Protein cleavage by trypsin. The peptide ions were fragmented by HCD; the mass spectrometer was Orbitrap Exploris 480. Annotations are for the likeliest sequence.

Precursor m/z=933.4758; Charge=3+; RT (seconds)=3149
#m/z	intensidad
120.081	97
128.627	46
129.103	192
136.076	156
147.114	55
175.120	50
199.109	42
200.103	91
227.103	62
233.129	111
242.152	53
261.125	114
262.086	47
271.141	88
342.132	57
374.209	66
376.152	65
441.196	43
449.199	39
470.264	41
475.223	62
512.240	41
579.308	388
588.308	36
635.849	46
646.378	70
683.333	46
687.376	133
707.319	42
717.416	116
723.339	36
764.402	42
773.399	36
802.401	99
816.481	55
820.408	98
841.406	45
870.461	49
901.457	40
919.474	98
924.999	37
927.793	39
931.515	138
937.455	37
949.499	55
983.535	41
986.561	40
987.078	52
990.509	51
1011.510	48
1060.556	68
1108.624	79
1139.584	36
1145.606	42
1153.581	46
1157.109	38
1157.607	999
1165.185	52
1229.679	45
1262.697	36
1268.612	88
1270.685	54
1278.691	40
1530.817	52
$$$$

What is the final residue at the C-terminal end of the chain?
K (lysine).

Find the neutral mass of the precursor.
2797.406 Da; that is (m/z − 1.00728) times 3.

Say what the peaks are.
147.114 is y_1 +K, 646.378 is y_6, 717.416 is y_7 +A, 816.481 is y_8 +V, 931.515 is y_9 +D, 1060.556 is y_10 +E, 1157.607 is y_11 +P, 579.308 is y_11^2+, 1270.685 is y_12 +I, 635.849 is y_12^2+, 1530.817 is y_14 +PY, 200.103 is b_2 +AQ, 271.141 is b_3 +A, 707.319 is b_7, 820.408 is b_8 +I, 919.474 is b_9 +V, 990.509 is b_10 +A, 1153.581 is b_11 +Y, 1268.612 is b_12 +D, 129.103 is y_1-H2O, 1139.584 is y_11-H2O, 802.401 is b_8-H2O, 901.457 is b_9-H2O, 927.793 is precursor-NH3^3+, 199.109 is internal-PE-CO, 227.103 is internal-PE, 233.129 is internal-PY-CO, 261.125 is internal-PY, 342.132 is internal-PED, 374.209 is internal-PYI, 376.152 is internal-YDP, 512.240 is internal-PEDVA, 120.081 is imm F, 136.076 is imm Y

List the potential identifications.
AQAFGMTIVAYDPYIPEDVASELGIK (0.99)

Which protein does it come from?
D-3-phosphoglycerate dehydrogenase (serA, Q6LWW6, Methanococcus maripaludis), residues 158 to 183.

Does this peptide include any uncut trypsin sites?
No.

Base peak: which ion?
m/z 1157.607: y_11, the last 11 residues (PEDVASELGIK), charge 1+.

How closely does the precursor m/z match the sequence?
Calculated m/z 933.4701 implies an error of +6.1 ppm.